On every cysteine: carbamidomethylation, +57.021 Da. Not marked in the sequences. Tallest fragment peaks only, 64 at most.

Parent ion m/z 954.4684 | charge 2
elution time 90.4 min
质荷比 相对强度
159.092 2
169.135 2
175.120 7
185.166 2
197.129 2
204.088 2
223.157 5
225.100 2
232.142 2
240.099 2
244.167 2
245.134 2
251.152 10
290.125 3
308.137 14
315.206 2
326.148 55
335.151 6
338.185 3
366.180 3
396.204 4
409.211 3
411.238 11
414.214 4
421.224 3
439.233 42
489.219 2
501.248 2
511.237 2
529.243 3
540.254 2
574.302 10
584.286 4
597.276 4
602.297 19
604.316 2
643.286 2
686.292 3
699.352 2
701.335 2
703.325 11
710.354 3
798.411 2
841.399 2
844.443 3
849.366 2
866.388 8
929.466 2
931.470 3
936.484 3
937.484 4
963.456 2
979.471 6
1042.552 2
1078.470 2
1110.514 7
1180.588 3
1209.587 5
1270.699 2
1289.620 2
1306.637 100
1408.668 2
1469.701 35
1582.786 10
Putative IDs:
1) TSHLYPVMLYPAAECR: secure, 99%
Mods: only the fixed ones; Formula: C85H130N22O24S2; Theoretical neutral mass: 1906.9070 Da; Precursor error: +8.0 ppm; Matched intensity: 84%; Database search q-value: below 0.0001
Fragment ions: {"y11+": 1306.637, "b3+": 326.148, "b4+": 439.233, "y12+": 1469.701, "b5+": 602.297, "b3-H2O+": 308.137, "a4+": 411.238, "y6+": 703.325, "a5+": 574.302, "internal HL": 251.152, "y13+": 1582.786, "y7+": 866.388, "y9+": 1110.514, "y1+": 175.120, "y8+": 979.471, "y2+": 335.151, "y10+": 1209.587, "internal HL-CO": 223.157, "b5-H2O+": 584.286, "internal HLY": 414.214, "b4-H2O+": 421.224, "y6-NH3+": 686.292, "internal SHL": 338.185, "internal PV-CO": 169.135, "b9+": 1042.552, "internal SH": 225.100, "internal PV": 197.129, "y11-NH3+": 1289.620, "internal ML": 245.134, "b8+": 929.466, "internal SHLY": 501.248, "b6+": 699.352, "y7-NH3+": 849.366}

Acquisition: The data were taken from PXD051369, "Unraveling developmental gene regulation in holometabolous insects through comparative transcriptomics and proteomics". Species of origin: Bombyx mori. Recorded for this sample: material: whole animal; time: egg, freshly laid (white); stage: egg. The proteins underwent trypsin digestion. The measurements used Orbitrap Exploris 480 as the mass spectrometer and HCD for fragmentation.